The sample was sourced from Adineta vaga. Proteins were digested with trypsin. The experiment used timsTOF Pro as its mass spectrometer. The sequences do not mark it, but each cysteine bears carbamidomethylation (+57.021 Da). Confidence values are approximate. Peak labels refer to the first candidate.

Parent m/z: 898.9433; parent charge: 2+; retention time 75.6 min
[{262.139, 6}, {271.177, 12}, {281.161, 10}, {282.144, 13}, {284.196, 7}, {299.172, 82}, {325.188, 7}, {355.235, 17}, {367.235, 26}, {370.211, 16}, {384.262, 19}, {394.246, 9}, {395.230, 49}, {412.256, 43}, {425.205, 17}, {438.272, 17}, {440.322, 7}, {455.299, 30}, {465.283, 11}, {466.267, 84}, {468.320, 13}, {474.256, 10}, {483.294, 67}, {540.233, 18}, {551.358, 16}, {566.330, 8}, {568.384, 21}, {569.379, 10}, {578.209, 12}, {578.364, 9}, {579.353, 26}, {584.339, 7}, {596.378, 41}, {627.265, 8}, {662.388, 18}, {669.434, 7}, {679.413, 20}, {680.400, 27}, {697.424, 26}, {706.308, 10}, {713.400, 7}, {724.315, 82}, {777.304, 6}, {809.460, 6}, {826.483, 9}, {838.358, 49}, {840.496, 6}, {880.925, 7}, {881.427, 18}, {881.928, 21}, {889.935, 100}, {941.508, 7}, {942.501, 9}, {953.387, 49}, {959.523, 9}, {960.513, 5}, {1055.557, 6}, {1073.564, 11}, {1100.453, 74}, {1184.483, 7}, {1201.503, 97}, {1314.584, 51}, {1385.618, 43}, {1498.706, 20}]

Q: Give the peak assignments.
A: y2 at 262.139; y3 at 425.205; y4 at 540.233; y5 at 627.265; y6 at 724.315; y7 at 838.358; y8 at 953.387; y9 at 1100.453; y10 at 1201.503; y11 at 1314.584; y12 at 1385.618; y13 at 1498.706; b3 at 299.172; b4 at 412.256; b5 at 483.294; b6 at 596.378; b7 at 697.424; b9 at 959.523; b10 at 1073.564; y6-18 at 706.308; y10-17 at 1184.483; b3-18 at 281.161; b3-17 at 282.144; b4-18 at 394.246; b4-17 at 395.230; b5-18 at 465.283; b5-17 at 466.267; b6-18 at 578.364; b6-17 at 579.353; b7-18 at 679.413; b7-17 at 680.400; b8-18 at 826.483; b9-18 at 941.508; b9-17 at 942.501; b10-18 at 1055.557; a3 at 271.177; a4 at 384.262; a5 at 455.299; a6 at 568.384; a7 at 669.434; parent-18^2 at 889.935; internal GLL at 284.196; internal GLLA at 355.235; internal PSDYD at 578.209

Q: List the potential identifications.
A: QGLLALTFDNPSDYDK
Confidence: 0.99

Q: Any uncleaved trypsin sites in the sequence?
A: It has none.

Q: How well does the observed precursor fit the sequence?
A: Using the theoretical m/z of 898.9387, one obtains an error of +5.1 ppm.

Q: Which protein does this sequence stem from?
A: Aconitate hydratase, mitochondrial (EDS130_LOCUS23661, A0A813Y225, Adineta ricciae), residues 715 to 730; the same sequence is also encoded elsewhere (other genes: 2).